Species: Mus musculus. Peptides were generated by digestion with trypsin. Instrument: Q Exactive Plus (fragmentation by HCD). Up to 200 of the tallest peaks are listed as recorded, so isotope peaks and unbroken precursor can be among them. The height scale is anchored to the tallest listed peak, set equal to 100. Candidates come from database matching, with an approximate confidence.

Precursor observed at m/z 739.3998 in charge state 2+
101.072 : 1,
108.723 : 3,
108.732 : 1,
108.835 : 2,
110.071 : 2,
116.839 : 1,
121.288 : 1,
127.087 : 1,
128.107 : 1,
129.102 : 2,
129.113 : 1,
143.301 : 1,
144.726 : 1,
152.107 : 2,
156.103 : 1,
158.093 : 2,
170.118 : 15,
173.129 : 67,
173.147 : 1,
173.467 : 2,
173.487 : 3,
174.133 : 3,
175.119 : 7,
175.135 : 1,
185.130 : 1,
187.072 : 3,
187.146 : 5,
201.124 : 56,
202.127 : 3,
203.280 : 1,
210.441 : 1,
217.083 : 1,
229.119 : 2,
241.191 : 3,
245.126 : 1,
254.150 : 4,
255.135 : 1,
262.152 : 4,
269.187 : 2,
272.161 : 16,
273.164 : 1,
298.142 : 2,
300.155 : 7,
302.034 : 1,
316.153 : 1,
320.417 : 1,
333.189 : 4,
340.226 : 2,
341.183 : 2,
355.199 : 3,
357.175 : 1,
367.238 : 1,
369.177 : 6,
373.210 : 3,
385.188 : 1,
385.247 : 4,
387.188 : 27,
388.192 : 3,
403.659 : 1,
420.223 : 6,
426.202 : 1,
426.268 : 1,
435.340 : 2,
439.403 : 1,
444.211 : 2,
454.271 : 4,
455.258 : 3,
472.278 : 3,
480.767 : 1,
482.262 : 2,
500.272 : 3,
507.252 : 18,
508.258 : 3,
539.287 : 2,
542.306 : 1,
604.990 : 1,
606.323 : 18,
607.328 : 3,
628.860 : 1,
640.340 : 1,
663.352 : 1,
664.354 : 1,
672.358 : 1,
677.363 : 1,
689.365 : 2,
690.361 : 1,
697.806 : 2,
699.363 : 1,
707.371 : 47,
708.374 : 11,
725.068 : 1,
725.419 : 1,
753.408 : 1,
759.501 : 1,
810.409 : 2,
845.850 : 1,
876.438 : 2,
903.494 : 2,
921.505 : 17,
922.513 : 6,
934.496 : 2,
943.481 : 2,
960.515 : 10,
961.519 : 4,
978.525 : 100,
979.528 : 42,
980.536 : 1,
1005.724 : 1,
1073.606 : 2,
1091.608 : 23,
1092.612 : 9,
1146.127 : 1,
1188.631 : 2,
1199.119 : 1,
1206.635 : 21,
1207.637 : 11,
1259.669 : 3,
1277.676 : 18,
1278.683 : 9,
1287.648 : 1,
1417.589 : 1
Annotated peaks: 129.113 is immonium R | 158.093 is y1-NH3 | 173.129 is a2 | 175.119 is y1 | 185.130 is LA internal | 187.072 is AD internal | 201.124 is b2 | 202.127 is b2 M+1 | 229.119 is DI internal | 245.126 is y2-NH3 | 254.150 is b3-H2O | 262.152 is y2 | 272.161 is b3 | 273.164 is b3 M+1 | 300.155 is LAD internal | 333.189 is y3 | 355.199 is GK(+86.04)T-H2O internal | 357.175 is ADIG internal | 369.177 is b4-H2O | 373.210 is GK(+86.04)T internal | 385.247 is IGK(+86.04) internal | 387.188 is b4 | 388.192 is b4 M+1 | 420.223 is y4 | 472.278 is a5 | 482.262 is b5-H2O | 500.272 is b5 | 507.252 is y5 | 508.258 is y5 M+1 | 539.287 is b6-H2O | 606.323 is y6 | 607.328 is y6 M+1 | 689.365 is y7-H2O | 707.371 is y7 | 708.374 is y7 M+1 | 903.494 is y8-H2O | 921.505 is y8 | 922.513 is y8 M+1 | 960.515 is y9-H2O | 961.519 is y9-H2O M+1 | 978.525 is y9 | 979.528 is y9 M+1 | 980.536 is y9 M+2 | 1073.606 is y10-H2O | 1091.608 is y10 | 1092.612 is y10 M+1 | 1188.631 is y11-H2O | 1206.635 is y11 | 1207.637 is y11 M+1 | 1259.669 is y12-H2O | 1277.676 is y12 | 1278.683 is y12 M+1
Candidate: SLADIGK(+86.04)TVSSASR (very likely, 90%)
Modifications: hydroxyisobutyrylation on K7; Chemical formula: C61H108N18O24; Monoisotopic mass: 1476.7784 Da; Share of listed intensity explained: 84%; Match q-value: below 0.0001; Order not fixed by the main ion series: S1-L2